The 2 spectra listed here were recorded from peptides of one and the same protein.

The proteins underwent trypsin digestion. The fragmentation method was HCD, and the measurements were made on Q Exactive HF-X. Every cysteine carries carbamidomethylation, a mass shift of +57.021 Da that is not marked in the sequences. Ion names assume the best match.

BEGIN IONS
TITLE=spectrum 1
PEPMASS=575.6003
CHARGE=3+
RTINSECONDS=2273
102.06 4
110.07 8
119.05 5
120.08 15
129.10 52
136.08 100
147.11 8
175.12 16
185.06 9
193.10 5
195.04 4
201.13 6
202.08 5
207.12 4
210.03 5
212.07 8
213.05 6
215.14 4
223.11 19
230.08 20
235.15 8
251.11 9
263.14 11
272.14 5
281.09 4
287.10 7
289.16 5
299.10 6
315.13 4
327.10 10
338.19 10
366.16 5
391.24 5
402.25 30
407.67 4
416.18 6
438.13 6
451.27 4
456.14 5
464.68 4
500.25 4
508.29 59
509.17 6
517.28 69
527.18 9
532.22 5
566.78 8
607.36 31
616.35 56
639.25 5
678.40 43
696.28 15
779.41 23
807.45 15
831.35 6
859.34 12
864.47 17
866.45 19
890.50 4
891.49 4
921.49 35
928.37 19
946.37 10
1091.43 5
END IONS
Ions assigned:
136.08,imm(Y)
517.28,y(4)
616.35,y(5)
402.25,y(3)
779.41,y(6)
928.37,b(9)-H2O
866.45,y(7)
223.11,int. YS-CO
175.12,y(1)
696.28,b(7)
859.34,b(8)
263.14,int. YV
946.37,b(9)
251.11,int. YS
212.07,b(2)-NH3
110.07,imm(H)
235.15,int. YV-CO
831.35,a(8)
639.25,b(6)
1091.43,b(10)-H2O
366.16,b(3)
272.14,y(2)-NH3
289.16,y(2)
500.25,y(4)-NH3
464.68,b(9)-H2O²⁺
Sequence: NNHGTDGYSYVDLNR (prob. 99%)
Probable co-eluting peptide: DNGGEAVGLYR (2+), giving b(2) 230.08, b(3) 287.10, y(2) 338.19, y(3) 451.27, y(4) 508.29, y(5) 607.36, y(6) 678.40, y(7) 807.45, y(8) 864.47, y(9) 921.49

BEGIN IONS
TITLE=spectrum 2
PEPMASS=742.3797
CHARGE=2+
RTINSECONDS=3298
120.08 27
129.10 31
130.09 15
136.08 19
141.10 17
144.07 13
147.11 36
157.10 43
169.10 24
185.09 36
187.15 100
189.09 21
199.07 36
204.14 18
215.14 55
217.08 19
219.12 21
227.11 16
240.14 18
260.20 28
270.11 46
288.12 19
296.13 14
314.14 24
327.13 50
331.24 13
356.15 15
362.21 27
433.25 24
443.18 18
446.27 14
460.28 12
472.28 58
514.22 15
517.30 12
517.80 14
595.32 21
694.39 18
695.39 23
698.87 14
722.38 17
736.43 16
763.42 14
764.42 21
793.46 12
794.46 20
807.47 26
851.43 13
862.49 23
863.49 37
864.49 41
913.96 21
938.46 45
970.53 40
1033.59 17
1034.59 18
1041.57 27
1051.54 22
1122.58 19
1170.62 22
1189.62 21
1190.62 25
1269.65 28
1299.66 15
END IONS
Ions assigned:
157.10,a(2)
970.53,y(8)
185.09,b(2)
147.11,y(1)
129.10,y(1)-H2O
260.20,y(2)
1041.57,y(9)
807.47,y(7)
314.14,b(3)
1170.62,y(10)
136.08,imm(Y)
443.18,b(4)
736.43,y(6)
1299.66,y(11)
130.09,y(1)-NH3
356.15,int. PEE
514.22,b(5)
296.13,b(3)-H2O
698.87,y(12)²⁺
331.24,y(3)
460.28,y(4)
Sequence: SPEEAYAYLEALK (prob. 99%)
Probable co-eluting peptide: TIFALSESYPDLK (2+), giving b(2) 215.14, b(3) 362.21, b(4) 433.25, y(4) 472.28, y(6) 722.38, y(7) 851.43, y(8) 938.46, y(9) 1051.54, y(10) 1122.58, y(11) 1269.65

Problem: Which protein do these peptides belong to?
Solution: Aspartyl/glutamyl-tRNA(Asn/Gln) amidotransferase subunit B (gatB, A0A2R7ZYQ8, Carnobacterium divergens).

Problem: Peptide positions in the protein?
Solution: NNHGTDGYSYVDLNR (130-144), SPEEAYAYLEALK (160-172).

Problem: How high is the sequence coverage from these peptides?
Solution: They cover 6% of the protein, 28 of its 476 residues.